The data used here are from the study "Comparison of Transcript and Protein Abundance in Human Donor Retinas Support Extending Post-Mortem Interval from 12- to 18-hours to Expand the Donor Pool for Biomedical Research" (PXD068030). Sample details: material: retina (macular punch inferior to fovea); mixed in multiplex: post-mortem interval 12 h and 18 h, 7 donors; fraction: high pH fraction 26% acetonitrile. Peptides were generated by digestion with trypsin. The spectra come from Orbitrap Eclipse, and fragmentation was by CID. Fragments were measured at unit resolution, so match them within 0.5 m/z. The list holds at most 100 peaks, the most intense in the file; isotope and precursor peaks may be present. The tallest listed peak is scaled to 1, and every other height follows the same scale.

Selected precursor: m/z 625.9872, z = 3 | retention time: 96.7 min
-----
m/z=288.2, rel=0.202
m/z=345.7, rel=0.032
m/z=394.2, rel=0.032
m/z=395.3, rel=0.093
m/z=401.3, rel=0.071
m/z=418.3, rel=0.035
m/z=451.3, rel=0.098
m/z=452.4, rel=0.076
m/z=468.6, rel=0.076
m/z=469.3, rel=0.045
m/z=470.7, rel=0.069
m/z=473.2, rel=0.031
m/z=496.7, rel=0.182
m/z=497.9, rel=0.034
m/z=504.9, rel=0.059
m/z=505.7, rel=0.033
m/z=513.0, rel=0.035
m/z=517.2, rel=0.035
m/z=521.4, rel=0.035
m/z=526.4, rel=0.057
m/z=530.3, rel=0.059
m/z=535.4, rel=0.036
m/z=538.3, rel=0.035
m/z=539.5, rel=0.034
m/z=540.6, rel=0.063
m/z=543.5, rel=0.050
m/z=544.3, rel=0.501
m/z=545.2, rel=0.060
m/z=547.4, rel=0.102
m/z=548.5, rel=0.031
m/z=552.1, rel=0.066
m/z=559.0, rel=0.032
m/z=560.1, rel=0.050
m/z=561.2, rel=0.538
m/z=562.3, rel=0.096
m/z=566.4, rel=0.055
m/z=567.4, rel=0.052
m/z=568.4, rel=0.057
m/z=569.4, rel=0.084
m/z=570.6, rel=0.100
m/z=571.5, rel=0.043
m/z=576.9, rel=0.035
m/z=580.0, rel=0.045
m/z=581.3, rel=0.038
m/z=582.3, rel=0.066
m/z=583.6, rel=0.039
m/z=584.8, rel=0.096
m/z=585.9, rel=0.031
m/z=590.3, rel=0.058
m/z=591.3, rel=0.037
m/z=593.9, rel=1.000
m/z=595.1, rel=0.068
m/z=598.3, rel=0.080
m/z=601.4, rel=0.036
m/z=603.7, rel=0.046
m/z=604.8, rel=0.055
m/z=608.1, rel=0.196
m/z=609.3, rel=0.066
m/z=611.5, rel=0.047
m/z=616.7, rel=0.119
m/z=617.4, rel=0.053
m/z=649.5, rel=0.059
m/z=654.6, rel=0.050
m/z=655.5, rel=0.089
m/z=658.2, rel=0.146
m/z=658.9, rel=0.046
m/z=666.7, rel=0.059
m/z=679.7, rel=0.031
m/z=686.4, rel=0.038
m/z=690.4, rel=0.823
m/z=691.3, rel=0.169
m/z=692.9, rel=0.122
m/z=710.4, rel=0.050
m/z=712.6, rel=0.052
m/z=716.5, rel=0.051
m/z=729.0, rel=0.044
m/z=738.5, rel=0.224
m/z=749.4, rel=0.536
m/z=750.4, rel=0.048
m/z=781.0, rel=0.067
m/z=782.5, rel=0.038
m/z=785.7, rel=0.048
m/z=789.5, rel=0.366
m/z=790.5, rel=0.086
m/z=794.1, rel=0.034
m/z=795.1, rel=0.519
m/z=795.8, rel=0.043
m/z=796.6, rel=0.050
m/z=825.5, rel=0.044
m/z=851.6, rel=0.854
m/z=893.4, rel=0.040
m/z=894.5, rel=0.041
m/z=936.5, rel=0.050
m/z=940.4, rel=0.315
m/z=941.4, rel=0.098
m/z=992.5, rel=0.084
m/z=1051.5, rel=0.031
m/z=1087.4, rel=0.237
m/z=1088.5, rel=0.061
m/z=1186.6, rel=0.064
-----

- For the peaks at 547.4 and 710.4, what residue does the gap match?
  Observed 163.0, residue mass 163.1, matched to tyrosine (Y).

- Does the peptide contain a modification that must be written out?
  Yes. Reportable: a TMTpro tag on the N-terminus and carbamidomethylation on C9.

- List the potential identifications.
  (tmtpro)-IEYDDFVEC(cam)LLR (confidence 99%)

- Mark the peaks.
  288.2 y2, 401.3 y3, 561.2 y4, 690.4 y5, 789.5 y6, 395.3 y6++, 936.5 y7, 1051.5 y8, 526.4 y8++, 418.3 b1, 547.4 b2, 710.4 b3, 825.5 b4, 940.4 b5, 1087.4 b6, 544.3 b6++, 1186.6 b7, 593.9 b7++, 658.2 b8++, 738.5 b9++, 795.1 b10++, 851.6 b11++, 584.8 b7-H2O++, 548.5 b2 isotope, 562.3 y4 isotope, 691.3 y5 isotope, 790.5 y6 isotope, 941.4 b5 isotope, 1088.5 b6 isotope

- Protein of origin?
  NADH dehydrogenase [ubiquinone] iron-sulfur protein 5 (NDUFS5, O43920), residues 58 to 69.